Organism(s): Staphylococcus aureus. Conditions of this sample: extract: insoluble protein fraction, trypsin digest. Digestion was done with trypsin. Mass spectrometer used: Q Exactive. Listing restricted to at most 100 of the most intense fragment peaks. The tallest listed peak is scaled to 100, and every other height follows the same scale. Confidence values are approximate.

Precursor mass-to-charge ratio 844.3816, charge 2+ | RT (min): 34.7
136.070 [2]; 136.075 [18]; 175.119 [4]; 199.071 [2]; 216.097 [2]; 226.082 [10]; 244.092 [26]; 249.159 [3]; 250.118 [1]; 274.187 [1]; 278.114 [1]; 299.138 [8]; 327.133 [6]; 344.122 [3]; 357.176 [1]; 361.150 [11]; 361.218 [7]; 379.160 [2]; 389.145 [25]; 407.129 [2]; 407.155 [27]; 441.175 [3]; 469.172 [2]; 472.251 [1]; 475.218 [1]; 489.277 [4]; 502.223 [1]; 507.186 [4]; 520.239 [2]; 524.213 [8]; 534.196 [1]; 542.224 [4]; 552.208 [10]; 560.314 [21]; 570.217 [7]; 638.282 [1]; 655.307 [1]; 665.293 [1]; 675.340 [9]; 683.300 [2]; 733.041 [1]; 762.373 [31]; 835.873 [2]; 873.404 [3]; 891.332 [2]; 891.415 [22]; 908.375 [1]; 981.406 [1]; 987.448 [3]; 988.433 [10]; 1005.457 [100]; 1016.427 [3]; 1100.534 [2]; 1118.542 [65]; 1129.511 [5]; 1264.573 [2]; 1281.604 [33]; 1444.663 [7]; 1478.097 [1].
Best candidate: ENYYINESDAQSVR
Chance of being right: 0.99
Mods: none; Intensity explained: 90%; Observed mass: 1686.749 Da; Residues whose order the peaks leave open: E1-N2
Assignments: 1005.46 = y9, 1118.54 = y10, 1281.60 = y11, 762.37 = y7, 407.16 = b3, 244.09 = b2, 389.15 = b3-18, 891.42 = y8, 560.31 = y5, 136.08 = Imm-Y, 226.08 = b2-18, 552.21 = b4-18, 988.43 = y9-17, 675.34 = y6, 299.14 = YY-28 internal, 361.22 = y3, 570.22 = b4, 1444.66 = y12, 327.13 = YY internal, 542.22 = a4, 489.28 = y4, 175.12 = y1, 441.18 = NYY internal, 873.40 = y8-18, 987.45 = y9-18, 683.30 = b5, 1100.53 = y10-18, 835.87 = parent-17(2+), 520.24 = YINE internal, 1264.57 = y11-17, 216.10 = a2, 379.16 = a3, 908.38 = b7-18, 250.12 = NY-28 internal, 357.18 = INE internal, 655.31 = a5, 274.19 = y2, 472.25 = y4-17, 278.11 = NY internal, 665.29 = b5-18